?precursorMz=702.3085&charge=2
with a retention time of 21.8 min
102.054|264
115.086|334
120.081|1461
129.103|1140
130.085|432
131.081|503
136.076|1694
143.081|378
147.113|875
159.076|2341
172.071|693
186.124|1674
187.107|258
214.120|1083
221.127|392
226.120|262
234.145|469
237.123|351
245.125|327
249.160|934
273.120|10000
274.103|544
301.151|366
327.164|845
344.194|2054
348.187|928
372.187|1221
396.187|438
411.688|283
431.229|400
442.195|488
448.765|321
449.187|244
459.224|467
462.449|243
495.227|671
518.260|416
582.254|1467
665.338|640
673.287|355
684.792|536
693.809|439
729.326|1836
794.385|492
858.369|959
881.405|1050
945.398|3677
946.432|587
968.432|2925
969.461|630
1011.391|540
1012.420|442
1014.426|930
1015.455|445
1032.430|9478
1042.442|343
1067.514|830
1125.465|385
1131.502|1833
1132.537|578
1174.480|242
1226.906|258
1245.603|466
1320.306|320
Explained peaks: 147.113 [y1 +K], 234.145 [y2 +S], 348.187 [y3 +N], 495.227 [y4 +M[Oxidation]], 582.254 [y5 +S], 729.326 [y6 +F], 858.369 [y7 +E], 945.398 [y8 +S], 1032.430 [y9 +S], 1131.502 [y10 +V], 159.076 [b2 +TG], 273.120 [b3 +N], 372.187 [b4 +V], 459.224 [b5 +S], 129.103 [y1-H2O], 130.085 [y1-NH3], 518.260 [y5-CH4SO], 881.405 [y8-CH4SO], 968.432 [y9-CH4SO], 1014.426 [y9-H2O], 442.195 [b5-NH3], 131.081 [a2], 245.125 [a3], 344.194 [a4], 172.071 [int(GN)], 186.124 [int(NV-CO)], 187.107 [int(VS)], 214.120 [int(NV)], 301.151 [int(NVS)], 102.054 [Imm-E], 120.081 [Imm-F]
Top candidate: TGNVSSEFSM[Oxidation]NSK (high, 99%)
Molecular formula: C56H90N16O24S | Explained intensity: 76% | Bonds covered: 11 of 12 | Protein: Myosin light chain kinase 2, skeletal/cardiac muscle (MYLK2, Q9H1R3) | Protein positions: 276-288 | Protein's organism: Homo sapiens | Precursor neutral mass: 1402.602 Da

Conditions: Organism of origin: Homo sapiens. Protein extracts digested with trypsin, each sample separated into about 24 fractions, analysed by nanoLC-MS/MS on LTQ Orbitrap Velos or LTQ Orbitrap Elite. Digestion of the proteins employed trypsin. Peptide fragmentation: HCD.